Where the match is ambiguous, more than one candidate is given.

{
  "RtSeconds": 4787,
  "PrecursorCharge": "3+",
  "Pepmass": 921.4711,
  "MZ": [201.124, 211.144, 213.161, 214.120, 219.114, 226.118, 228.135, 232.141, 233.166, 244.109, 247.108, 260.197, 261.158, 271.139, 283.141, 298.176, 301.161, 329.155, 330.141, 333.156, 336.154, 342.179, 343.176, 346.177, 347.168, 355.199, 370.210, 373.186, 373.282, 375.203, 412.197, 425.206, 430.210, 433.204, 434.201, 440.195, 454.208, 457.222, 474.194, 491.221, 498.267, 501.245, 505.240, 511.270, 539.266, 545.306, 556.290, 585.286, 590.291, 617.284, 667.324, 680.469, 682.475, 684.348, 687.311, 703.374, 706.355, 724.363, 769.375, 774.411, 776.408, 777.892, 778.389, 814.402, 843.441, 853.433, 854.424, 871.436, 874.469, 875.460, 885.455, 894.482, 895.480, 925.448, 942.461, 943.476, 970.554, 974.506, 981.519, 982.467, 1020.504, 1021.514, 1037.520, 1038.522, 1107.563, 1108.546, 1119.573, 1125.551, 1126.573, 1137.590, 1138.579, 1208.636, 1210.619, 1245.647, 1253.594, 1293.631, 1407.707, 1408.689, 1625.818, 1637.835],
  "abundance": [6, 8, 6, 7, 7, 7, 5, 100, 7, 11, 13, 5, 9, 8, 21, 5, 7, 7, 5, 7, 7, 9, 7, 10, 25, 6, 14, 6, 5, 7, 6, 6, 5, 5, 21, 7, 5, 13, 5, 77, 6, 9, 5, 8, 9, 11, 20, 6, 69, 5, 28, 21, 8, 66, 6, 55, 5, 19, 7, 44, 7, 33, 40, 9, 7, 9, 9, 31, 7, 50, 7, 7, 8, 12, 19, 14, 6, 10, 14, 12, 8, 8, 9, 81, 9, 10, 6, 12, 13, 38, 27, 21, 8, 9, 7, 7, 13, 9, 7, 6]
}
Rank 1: WGVNVQPLSGSPANFAVYTAIVGSN(+0.98)GR, almost certain, 99%
Modifications: deamidation on N25 | Chemical formula: C124H188N34O38 | Error: +3.3 ppm | Explained intensity: 61% | Bond coverage: 19 of 26 | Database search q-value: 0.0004 | Neutral mass: 2761.391 Da | Order not fixed by the main ion series: W1-G2, P7-L8, G10-S11, P12-N14, V17-Y18, G26-R27
Ions assigned: 201.12: internal LS, 211.14: internal PL, 213.16: internal IV, 214.12: internal VN, 219.11: internal FA, 226.12: internal QP, 228.14: internal VQ, 232.14: y2, 244.11: b2, 271.14: internal GVN, 283.14: internal PAN, 298.18: internal PLS, 329.16: y3-H2O, 330.14: y3-NH3, 333.16: internal ANF, 336.15: internal YTA, 342.18: internal NVQ, 343.18: b3, 347.17: y3, 355.20: internal PLSG, 370.21: internal GVNV, 430.21: internal PANF, 434.20: y4, 440.20: b4-NH3, 457.22: b4, 474.19: y5-NH3, 491.22: y5, 501.25: internal PANFA, 539.27: b5-NH3, 556.29: b5, 590.29: y6, 667.32: b6-NH3, 684.35: b6, 703.37: y7, 774.41: y8, 854.42: y17-NH3 2+, 875.46: y9, 894.48: b8, 895.48: b8 iso1, 981.52: b9, 1020.50: y10-H2O, 1021.51: b10-NH3, 1107.56: b11-H2O, 1108.55: b11-NH3, 1119.57: y11-H2O, 1137.59: y11, 1208.64: y12, 1210.62: y24 2+, 1407.71: b14, 1625.82: b16, 1637.84: y16

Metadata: Protease for the digest: trypsin. Which fragmentation method? HCD.